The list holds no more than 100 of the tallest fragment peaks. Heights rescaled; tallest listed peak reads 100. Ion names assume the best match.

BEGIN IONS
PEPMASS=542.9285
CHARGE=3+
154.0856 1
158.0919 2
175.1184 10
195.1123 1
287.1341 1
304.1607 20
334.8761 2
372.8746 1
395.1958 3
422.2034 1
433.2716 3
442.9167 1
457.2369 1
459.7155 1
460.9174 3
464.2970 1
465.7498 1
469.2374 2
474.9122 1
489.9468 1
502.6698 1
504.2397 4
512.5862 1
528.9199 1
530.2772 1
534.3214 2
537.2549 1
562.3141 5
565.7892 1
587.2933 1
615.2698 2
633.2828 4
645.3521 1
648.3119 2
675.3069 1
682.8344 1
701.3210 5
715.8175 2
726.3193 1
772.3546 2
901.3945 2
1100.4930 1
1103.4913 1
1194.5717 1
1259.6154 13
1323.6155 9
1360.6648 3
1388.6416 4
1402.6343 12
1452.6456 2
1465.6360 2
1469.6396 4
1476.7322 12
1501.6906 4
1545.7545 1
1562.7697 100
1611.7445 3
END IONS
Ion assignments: 175.1184 y(1) +R; 304.1607 y(2) +E; 504.2397 y(4) +AE; 633.2828 y(5) +E; 395.1958 y(6)++ +R; 459.7155 y(7)++ +E; 433.2716 b(1) +[TMTpro]-Q; 562.3141 b(2) +E; 1194.5717 b(7); 1323.6155 b(8) +E; 1452.6456 b(9) +E; 158.0919 y(1)-NH3; 287.1341 y(2)-NH3; 615.2698 y(5)-H2O; 772.3546 y(6)-NH3; 901.3945 y(7)-NH3; 645.3521 b(3)-CH4SO; 1259.6154 b(8)-CH4SO; 534.3214 a(2); 537.2549 prec-NH3+++
Plausible peptides: {"[TMTpro]-QEM[Oxidation]EREAEER": 0.99}
Modified residues: a TMTpro tag on the N-terminus and oxidation on M3
Error: -0.2 ppm
Bonds covered: 9 of 9
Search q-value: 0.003
From protein: Troponin I, cardiac muscle (Tnni3, P48787)
Protein positions: 60-69
Taxon: Mus musculus
Order taken from the database: none

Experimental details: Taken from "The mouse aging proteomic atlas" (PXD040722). The sample originates from Mus musculus. The sample: strain: C57BL/6J; genotype: wild type; mixed in run: ages 6, 15, 24 and 30 months. Digestion of the proteins employed trypsin. What were the spectra measured on? Orbitrap Fusion Lumos.